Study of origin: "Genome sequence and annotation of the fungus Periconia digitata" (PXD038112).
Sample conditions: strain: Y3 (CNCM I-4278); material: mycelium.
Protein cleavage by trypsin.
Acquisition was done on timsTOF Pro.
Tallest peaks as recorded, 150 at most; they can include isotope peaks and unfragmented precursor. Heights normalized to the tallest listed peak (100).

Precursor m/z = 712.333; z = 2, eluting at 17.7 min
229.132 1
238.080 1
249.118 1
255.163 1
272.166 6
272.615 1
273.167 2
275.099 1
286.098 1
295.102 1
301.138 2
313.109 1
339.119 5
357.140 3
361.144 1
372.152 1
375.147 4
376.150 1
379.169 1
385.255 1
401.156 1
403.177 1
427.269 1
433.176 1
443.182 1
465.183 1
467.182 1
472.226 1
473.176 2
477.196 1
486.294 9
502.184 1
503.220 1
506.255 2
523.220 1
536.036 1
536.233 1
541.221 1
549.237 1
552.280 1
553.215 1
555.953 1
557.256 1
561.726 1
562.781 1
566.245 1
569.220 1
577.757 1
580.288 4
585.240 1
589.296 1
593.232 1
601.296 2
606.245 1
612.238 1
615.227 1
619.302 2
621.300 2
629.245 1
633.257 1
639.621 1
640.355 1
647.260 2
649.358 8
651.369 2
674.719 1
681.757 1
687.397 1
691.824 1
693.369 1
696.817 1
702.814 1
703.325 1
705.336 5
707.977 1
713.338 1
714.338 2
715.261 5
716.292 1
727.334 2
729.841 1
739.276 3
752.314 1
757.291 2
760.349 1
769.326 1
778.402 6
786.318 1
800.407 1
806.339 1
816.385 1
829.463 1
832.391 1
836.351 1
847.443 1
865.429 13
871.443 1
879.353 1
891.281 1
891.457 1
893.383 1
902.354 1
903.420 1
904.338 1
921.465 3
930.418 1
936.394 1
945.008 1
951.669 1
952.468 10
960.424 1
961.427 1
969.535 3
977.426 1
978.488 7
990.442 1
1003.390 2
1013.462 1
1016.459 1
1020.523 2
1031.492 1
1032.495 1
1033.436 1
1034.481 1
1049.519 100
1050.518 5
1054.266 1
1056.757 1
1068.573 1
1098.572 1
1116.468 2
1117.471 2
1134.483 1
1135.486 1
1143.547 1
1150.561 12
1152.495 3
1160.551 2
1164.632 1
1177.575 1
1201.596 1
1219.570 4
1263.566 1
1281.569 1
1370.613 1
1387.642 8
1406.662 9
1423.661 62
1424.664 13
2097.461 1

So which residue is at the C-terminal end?
Arginine, i.e. R.

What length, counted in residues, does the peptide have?
Residues: 13.

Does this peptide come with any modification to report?
No, nothing to report.

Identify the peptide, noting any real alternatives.
1. EGSTPSSEYTIPR [very high, 99%]

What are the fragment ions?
{"272.166": "y_2", "273.167": "y_2 isotope", "357.140": "b_4-H2O", "375.147": "b_4", "376.150": "b_4 isotope", "385.255": "y_3", "486.294": "y_4", "541.221": "b_6-H2O", "619.302": "y_11++", "649.358": "y_5", "703.325": "p-H2O++", "757.291": "b_8-H2O", "778.402": "y_6", "865.429": "y_7", "952.468": "y_8", "1031.492": "y_9-H2O", "1032.495": "y_9-NH3", "1049.519": "y_9", "1050.518": "y_9 isotope", "1134.483": "b_11-H2O", "1135.486": "b_11-H2O isotope", "1150.561": "y_10", "1152.495": "b_11", "1219.570": "y_11-H2O", "1423.661": "p", "1424.664": "p isotope"}